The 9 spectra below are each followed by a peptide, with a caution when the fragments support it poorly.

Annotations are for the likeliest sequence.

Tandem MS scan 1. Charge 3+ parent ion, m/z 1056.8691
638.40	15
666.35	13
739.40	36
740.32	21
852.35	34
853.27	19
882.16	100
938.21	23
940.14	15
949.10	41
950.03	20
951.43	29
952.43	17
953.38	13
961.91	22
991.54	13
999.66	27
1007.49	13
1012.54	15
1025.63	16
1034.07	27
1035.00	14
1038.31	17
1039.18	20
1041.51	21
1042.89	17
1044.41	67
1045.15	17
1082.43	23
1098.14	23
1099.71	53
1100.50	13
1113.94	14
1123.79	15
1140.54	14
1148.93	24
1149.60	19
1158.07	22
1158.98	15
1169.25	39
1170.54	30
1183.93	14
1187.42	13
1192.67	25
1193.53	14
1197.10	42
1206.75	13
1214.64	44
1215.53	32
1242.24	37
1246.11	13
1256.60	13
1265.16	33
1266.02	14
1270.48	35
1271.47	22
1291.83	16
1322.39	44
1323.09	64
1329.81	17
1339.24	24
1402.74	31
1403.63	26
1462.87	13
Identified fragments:
739.40  y(6)
852.35  y(7)
951.43  y(8)
1082.43  y(9)
1169.25  y(10)
1270.48  y(11)
1099.71  y(20)²⁺
1192.67  y(22)²⁺
1242.24  y(23)²⁺
1291.83  y(24)²⁺
1462.87  y(27)²⁺
949.10  b(18)²⁺
999.66  b(19)²⁺
1042.89  b(20)²⁺
1158.07  b(22)²⁺
1214.64  b(23)²⁺
1265.16  b(24)²⁺
1402.74  b(26)²⁺
1034.07  b(20)-H2O²⁺
740.32  y(6) M+1
853.27  y(7) M+1
952.43  y(8) M+1
1271.47  y(11) M+1
Interpretation: EIVENVVGEEVKVETGNATSMVITFQSEK picked at isotope +2
Estimated confidence: 0.99
Modifications: none
Intensity explained: 41%
Source protein: Nucleolin-like protein (BEMITA_LOCUS8247, A0A7S5LJW4)

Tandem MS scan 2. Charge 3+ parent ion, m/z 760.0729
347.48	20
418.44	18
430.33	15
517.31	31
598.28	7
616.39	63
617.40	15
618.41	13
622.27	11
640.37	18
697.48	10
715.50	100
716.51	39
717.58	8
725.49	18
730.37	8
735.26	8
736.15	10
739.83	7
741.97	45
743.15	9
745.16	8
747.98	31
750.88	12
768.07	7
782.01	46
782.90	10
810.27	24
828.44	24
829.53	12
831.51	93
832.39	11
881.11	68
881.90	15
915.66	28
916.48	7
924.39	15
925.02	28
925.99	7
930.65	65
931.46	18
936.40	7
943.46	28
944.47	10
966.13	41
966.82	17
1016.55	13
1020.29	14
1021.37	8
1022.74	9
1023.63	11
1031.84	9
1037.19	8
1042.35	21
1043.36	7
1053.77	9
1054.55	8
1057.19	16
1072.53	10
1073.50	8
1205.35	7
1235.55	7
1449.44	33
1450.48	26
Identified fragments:
418.44  y(4)
517.31  y(5)
616.39  y(6)
715.50  y(7)
1072.53  y(10)
1235.55  y(11)
924.39  y(17)²⁺
1031.84  y(19)²⁺
430.33  b(4)
640.37  b(6)
1042.35  b(10)
1205.35  b(11)
782.01  b(14)²⁺
831.51  b(15)²⁺
881.11  b(16)²⁺
930.65  b(17)²⁺
966.13  b(18)²⁺
1016.55  b(19)²⁺
598.28  y(6)-H2O
622.27  b(6)-H2O
1057.19  b(20)-H2O²⁺
697.48  b(7) or y(7)-H2O
725.49  y(13)²⁺ or b(13)²⁺
828.44  b(8) or y(8)
943.46  b(9) or y(9)
1449.44  b(13) or y(13)
617.40  y(6) M+1
716.51  y(7) M+1
1043.36  b(10) M+1
1073.50  y(10) M+1
Interpretation: LTSQPLGMDVYEDIVVVATVK picked at isotope +1
Estimated confidence: 0.99
Modifications: none
Intensity explained: 64%
Source protein: Actin-interacting protein 1 (BEMITA_LOCUS7366, A0A9P0ABW5)

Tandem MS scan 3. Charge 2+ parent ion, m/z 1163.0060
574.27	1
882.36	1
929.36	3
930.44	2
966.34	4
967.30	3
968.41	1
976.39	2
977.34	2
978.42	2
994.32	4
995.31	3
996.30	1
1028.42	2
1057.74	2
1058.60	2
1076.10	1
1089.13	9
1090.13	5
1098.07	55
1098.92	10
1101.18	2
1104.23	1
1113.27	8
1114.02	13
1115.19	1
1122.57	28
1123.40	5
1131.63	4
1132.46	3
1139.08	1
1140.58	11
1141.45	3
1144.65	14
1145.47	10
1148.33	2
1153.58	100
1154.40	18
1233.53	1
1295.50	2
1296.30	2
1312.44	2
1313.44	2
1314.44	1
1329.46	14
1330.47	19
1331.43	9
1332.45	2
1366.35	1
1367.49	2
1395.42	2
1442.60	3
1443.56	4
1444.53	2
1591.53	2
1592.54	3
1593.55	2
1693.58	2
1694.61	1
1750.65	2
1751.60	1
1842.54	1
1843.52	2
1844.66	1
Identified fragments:
1330.47  y(12)
1443.56  y(13)
1592.54  y(14)
1098.07  y(19)²⁺
994.32  b(8)
1148.33  b(10)
1750.65  b(16)
1312.44  y(12)-H2O
1089.13  y(19)-H2O²⁺
966.34  a(8)
1153.58  precursor-H2O²⁺
995.31  b(8) M+1
1331.43  y(12) M+1
1444.53  y(13) M+1
1593.55  y(14) M+1
1751.60  b(16) M+1
Interpretation: ERPVC[+45.9877]TC[+45.9877]LPGFVGN[+0.9840]ALSYC[+45.9877]R picked at isotope +1
Estimated confidence: 0.45
Alternative assignments: ERPVC[+45.9877]TC[+45.9877]LPGFVGNALSYC[+45.9877]R picked at isotope +2 (0.45)
The 1 Da shift has two readings: isotope or deamidation.
Source protein: EGF-like domain-containing protein (BEMITA_LOCUS4861, A0A9P0C472)

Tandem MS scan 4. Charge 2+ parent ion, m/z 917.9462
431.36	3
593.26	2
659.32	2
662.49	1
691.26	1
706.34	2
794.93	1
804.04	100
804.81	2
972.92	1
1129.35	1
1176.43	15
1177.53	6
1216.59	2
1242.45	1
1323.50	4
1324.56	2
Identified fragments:
1176.43  y(10)
1323.50  y(11)
804.04  y(14)²⁺
1129.35  b(10)
1242.45  b(11)
1177.53  y(10) M+1
1324.56  y(11) M+1
Interpretation: DIPGEFPYPIISDESR
Estimated confidence: 0.90
Modifications: none
Intensity explained: 89%
Specificity: one end was not made by the enzyme

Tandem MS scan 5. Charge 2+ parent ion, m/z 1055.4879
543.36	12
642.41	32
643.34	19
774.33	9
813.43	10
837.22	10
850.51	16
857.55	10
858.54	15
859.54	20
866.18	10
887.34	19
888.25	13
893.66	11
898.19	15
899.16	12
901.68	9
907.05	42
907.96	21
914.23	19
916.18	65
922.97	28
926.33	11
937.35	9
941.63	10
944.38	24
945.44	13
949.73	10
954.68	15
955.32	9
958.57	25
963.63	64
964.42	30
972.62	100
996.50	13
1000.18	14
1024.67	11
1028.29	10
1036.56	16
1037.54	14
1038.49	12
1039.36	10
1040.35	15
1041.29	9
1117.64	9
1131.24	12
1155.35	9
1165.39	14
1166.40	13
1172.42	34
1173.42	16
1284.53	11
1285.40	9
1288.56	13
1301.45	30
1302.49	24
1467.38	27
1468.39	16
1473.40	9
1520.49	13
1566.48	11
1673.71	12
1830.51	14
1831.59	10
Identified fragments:
937.35  y(8)
1165.39  y(10)
1467.38  y(13)
1566.48  y(14)
543.36  b(5)
642.41  b(6)
813.43  b(8)
944.38  b(9)
1172.42  b(11)
1301.45  b(12)
1473.40  b(14)
1830.51  b(17)
916.18  b(17)²⁺
972.62  b(18)²⁺
926.33  b(9)-H2O
1040.35  b(10)-NH3
1155.35  b(11)-NH3
1284.53  b(12)-NH3
945.44  b(9) M+1
1041.29  b(10)-NH3 M+1
1166.40  y(10) M+1
1173.42  b(11) M+1
1285.40  b(12)-NH3 M+1
1302.49  b(12) M+1
1468.39  y(13) M+1
1831.59  b(17) M+1
Interpretation: AKDVEVGNMLDEGDEDLLF picked at isotope +1
Estimated confidence: 0.99
Modifications: none
Intensity explained: 47%
Source protein: Uncharacterized protein (BEMITA_LOCUS11209, A0A9P0AGQ2)

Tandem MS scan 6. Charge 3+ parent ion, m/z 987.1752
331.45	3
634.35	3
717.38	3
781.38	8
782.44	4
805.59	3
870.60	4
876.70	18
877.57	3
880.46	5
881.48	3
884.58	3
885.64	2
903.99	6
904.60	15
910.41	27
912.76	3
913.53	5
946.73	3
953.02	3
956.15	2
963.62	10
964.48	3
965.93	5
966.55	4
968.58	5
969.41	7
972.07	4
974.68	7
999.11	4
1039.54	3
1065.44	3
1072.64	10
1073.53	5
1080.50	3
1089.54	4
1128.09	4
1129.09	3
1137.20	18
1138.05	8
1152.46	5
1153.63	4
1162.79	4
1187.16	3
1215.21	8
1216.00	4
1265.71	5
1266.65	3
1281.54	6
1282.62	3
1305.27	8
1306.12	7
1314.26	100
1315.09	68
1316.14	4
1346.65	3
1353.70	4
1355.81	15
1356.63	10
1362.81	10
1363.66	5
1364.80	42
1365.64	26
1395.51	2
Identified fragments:
634.35  y(6)
781.38  y(7)
880.46  y(8)
1281.54  y(12)
805.59  y(15)²⁺
884.58  y(17)²⁺
963.62  y(19)²⁺
999.11  y(20)²⁺
1072.64  y(21)²⁺
1137.20  y(22)²⁺
1215.21  y(24)²⁺
1265.71  y(25)²⁺
1314.26  y(26)²⁺
876.70  y(26)³⁺
1364.80  y(27)²⁺
910.41  y(27)³⁺
1039.54  b(21)²⁺
1362.81  b(27)²⁺
1355.81  y(27)-H2O²⁺
881.48  y(8) M+1
1282.62  y(12) M+1
Interpretation: TKTPTGVEFATGGTSQIESGKVFGTIESK picked at isotope +2
Estimated confidence: 0.99
Modifications: none
Intensity explained: 52%
Source protein: Voltage-dependent anion-selective channel (BEMITA_LOCUS10829, A0A9P0G139)

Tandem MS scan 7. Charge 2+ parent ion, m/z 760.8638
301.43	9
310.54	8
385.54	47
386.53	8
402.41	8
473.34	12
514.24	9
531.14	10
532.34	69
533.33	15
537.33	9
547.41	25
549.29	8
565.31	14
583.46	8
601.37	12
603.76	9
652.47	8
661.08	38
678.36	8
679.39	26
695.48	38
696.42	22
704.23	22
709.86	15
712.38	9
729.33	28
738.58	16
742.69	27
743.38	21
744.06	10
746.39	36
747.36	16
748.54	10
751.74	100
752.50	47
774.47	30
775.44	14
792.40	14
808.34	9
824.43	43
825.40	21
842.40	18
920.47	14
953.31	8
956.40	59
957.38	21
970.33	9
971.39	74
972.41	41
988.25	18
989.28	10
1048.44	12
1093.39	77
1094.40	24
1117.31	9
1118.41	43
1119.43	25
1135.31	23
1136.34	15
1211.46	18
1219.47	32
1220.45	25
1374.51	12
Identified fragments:
385.54  y(3)
532.34  y(4)
695.48  y(5)
824.43  y(6)
971.39  y(7)
1118.41  y(8)
1219.47  y(9)
402.41  b(4)
549.29  b(5)
988.25  b(8)
1135.31  b(9)
514.24  y(4)-H2O
531.14  b(5)-H2O
679.39  b(6)-NH3
808.34  b(7)-NH3
970.33  b(8)-H2O
678.36  b(6)-H2O or y(5)-NH3
751.74  precursor-H2O²⁺
386.53  y(3) M+1
533.33  y(4) M+1
972.41  y(7) M+1
989.28  b(8) M+1
1119.43  y(8) M+1
1136.34  b(9) M+1
1220.45  y(9) M+1
Interpretation: NGETFFEYFPLR picked at isotope +1
Estimated confidence: 0.99
Modifications: none
Intensity explained: 48%
Source protein: Phosphatidylethanolamine-binding protein (BEMITA_LOCUS6486, A0A9P0G1Z1)

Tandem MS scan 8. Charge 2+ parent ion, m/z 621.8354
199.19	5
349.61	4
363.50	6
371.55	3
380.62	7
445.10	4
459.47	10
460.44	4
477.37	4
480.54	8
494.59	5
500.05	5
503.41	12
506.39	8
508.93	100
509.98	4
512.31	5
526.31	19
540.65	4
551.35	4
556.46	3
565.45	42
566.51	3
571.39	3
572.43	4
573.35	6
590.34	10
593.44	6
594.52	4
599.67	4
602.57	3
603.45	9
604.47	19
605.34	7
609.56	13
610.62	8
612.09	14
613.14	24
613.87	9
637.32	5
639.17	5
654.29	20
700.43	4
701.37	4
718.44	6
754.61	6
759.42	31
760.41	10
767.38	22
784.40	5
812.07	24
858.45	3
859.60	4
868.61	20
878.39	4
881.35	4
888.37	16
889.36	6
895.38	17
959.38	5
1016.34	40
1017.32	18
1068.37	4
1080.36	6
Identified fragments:
459.47  y(4)
759.42  y(6)
888.37  y(7)
959.38  y(8)
480.54  y(8)²⁺
1016.34  y(9)
508.93  y(9)²⁺
565.45  y(10)²⁺
784.40  b(7)
603.45  b(6)-H2O
881.35  b(8)-NH3
199.19  a(2)
613.14  precursor-H2O²⁺
460.44  y(4) M+1
760.41  y(6) M+1
889.36  y(7) M+1
1017.32  y(9) M+1
Interpretation: IIGAEHYNVAR
Estimated confidence: 0.99
Modifications: none
Intensity explained: 48%
Source protein: ATP synthase subunit beta (BEMITA_LOCUS2140, A0A9P0A2J4)
Specificity: one end was not made by the enzyme

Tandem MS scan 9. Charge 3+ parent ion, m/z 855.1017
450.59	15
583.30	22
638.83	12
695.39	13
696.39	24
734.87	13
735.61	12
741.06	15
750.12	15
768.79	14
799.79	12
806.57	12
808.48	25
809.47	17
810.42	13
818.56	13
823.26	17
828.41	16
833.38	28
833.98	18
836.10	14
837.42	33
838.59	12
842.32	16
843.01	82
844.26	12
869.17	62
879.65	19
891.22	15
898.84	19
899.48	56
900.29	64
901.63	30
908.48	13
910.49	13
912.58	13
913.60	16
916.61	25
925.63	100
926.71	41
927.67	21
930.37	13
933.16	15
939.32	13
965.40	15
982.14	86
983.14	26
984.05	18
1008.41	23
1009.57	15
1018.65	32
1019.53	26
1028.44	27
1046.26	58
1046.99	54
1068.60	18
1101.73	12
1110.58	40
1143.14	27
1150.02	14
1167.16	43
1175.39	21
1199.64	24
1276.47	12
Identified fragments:
899.48  y(7)
1028.44  y(8)
1276.47  y(10)
638.83  y(10)²⁺
768.79  y(12)²⁺
833.38  y(13)²⁺
869.17  y(14)²⁺
925.63  y(15)²⁺
982.14  y(16)²⁺
1046.26  y(17)²⁺
1110.58  y(18)²⁺
1167.16  y(19)²⁺
583.30  b(5)-NH3
695.39  b(6)-H2O
696.39  b(6)-NH3
808.48  b(7)-H2O
Interpretation: QTLQELLAEMETFEPLYHEIK picked at isotope +1
Estimated confidence: 0.99
Modifications: none
Intensity explained: 38%
Source protein: Calponin-homology (CH) domain-containing protein (BEMITA_LOCUS11380, A0A9P0CGX5)

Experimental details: The sample originates from Bemisia tabaci. Recorded for this sample: material: whole adult insects; medium: cotton seedlings. Digestion protease: trypsin. Tandem mass spectra were obtained on LTQ Orbitrap Velos. Fragment masses are of low resolution, good to about 0.5 m/z.